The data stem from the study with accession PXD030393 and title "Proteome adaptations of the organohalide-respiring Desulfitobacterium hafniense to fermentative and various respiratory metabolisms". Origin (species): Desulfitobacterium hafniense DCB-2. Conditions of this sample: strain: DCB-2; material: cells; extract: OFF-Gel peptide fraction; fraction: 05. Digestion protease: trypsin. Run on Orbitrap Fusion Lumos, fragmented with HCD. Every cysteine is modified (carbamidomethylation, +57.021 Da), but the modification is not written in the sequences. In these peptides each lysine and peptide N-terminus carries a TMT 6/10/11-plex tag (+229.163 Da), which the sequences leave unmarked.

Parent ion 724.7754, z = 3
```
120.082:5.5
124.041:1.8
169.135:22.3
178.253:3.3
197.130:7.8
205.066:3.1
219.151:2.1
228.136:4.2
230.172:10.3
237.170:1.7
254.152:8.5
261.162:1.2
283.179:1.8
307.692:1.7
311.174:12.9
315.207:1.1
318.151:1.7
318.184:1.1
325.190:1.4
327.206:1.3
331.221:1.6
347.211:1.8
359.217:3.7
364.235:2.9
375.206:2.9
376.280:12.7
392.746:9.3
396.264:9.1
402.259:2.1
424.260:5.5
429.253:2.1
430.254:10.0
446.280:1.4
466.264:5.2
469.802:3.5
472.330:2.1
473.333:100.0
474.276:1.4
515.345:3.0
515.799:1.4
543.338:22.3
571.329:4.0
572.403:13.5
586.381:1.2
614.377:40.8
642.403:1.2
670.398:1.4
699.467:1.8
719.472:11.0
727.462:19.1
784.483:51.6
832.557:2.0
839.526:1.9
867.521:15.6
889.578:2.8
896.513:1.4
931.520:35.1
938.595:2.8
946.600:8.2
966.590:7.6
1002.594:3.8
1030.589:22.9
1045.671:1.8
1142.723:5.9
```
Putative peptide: EAIALGM[Oxidation]VPVGGLFVPK
Match confidence: 99%
Theoretical neutral mass: 2171.2794 Da | Bond coverage: 16 of 16 | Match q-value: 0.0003 | Protein match: Threonine synthase (Dhaf_3053, B8G015) | Precursor neutral mass: 2171.304 Da | Residues whose order the peaks leave open: none
Explained peaks: [(120.082, "Imm-F"), (169.135, "int(VP-CO)"), (197.130, "int(VP)"), (205.066, "int(GM[Oxidation])"), (228.136, "int(GGL)"), (230.172, "whole tag"), (237.170, "y2^2"), (254.152, "int(PVG)"), (261.162, "int(LF)"), (311.174, "int(PVGG)"), (318.151, "int(LGM[Oxidation])"), (318.184, "int(GLF)"), (327.206, "int(VGGL)"), (331.221, "a1"), (359.217, "b1"), (375.206, "int(GGLF)"), (376.280, "y1"), (402.259, "a2"), (424.260, "int(PVGGL)"), (430.254, "b2"), (473.333, "y2"), (515.345, "a3"), (543.338, "b3"), (571.329, "int(PVGGLF)"), (572.403, "y3"), (586.381, "a4"), (614.377, "b4"), (699.467, "a5"), (719.472, "y4"), (727.462, "b5"), (784.483, "b6"), (832.557, "y5"), (867.521, "b7-CH4SO"), (889.578, "y6"), (931.520, "b7"), (946.600, "y7"), (966.590, "b8-CH4SO"), (1002.594, "a8"), (1030.589, "b8"), (1045.671, "y8"), (1142.723, "y9")]